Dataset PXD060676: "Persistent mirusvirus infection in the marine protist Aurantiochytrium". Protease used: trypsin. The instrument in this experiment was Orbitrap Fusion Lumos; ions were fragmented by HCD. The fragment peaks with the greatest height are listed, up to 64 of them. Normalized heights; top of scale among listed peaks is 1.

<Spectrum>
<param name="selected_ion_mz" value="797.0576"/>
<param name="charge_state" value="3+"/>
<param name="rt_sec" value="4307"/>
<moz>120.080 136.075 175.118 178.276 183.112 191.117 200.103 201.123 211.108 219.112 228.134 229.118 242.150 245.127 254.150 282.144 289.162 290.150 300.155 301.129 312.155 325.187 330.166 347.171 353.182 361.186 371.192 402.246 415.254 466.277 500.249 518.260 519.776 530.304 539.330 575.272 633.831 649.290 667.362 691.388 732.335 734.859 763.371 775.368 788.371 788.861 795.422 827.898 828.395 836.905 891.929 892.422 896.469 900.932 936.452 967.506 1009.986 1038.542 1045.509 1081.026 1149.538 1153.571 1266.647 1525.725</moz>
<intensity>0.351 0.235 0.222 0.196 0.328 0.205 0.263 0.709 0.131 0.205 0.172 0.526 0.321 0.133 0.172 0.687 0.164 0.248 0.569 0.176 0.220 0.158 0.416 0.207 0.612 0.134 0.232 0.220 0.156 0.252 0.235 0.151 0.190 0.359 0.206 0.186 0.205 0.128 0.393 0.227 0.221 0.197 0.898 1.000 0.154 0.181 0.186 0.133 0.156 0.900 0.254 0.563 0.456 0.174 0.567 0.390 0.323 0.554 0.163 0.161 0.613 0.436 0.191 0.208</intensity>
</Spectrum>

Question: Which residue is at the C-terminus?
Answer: R, arginine.

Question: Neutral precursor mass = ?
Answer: Take the m/z, subtract 1.00728, multiply what remains by 3, and you get 2388.151 Da.

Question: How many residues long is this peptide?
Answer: Length: 22 residues.

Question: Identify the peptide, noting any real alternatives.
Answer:
1. EVAAFAQFGSDLDAATQHQLNR (prob. 0.99)

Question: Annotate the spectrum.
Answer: 175.118 [y1 +R] | 289.162 [y2 +N] | 402.246 [y3 +L] | 530.304 [y4 +Q] | 667.362 [y5 +H] | 795.422 [y6 +Q] | 896.469 [y7 +T] | 967.506 [y8 +A] | 1038.542 [y9 +A] | 519.776 [y9(2+)] | 1153.571 [y10 +D] | 1266.647 [y11 +L] | 633.831 [y11(2+)] | 734.859 [y13(2+) +SD] | 1525.725 [y14 +G] | 763.371 [y14(2+)] | 836.905 [y15(2+) +F] | 900.932 [y16(2+) +Q] | 936.452 [y17(2+) +A] | 1009.986 [y18(2+) +F] | 1045.509 [y19(2+) +A] | 1081.026 [y20(2+) +A] | 229.118 [b2 +EV] | 300.155 [b3 +A] | 371.192 [b4 +A] | 518.260 [b5 +F] | 827.898 [y15-H2O(2+)] | 828.395 [y15-NH3(2+)] | 891.929 [y16-H2O(2+)] | 892.422 [y16-NH3(2+)] | 211.108 [b2-H2O] | 282.144 [b3-H2O] | 353.182 [b4-H2O] | 500.249 [b5-H2O] | 201.123 [a2] | 191.117 [int. AF-CO] | 200.103 [int. AQ] | 219.112 [int. AF] | 228.134 [int. LN] | 242.150 [int. QL] | 290.150 [int. AAF] | 347.171 [int. FAQ] | 361.186 [int. AAFA] | 120.080 [Imm-F]

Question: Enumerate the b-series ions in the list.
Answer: b2, b3, b4 and b5.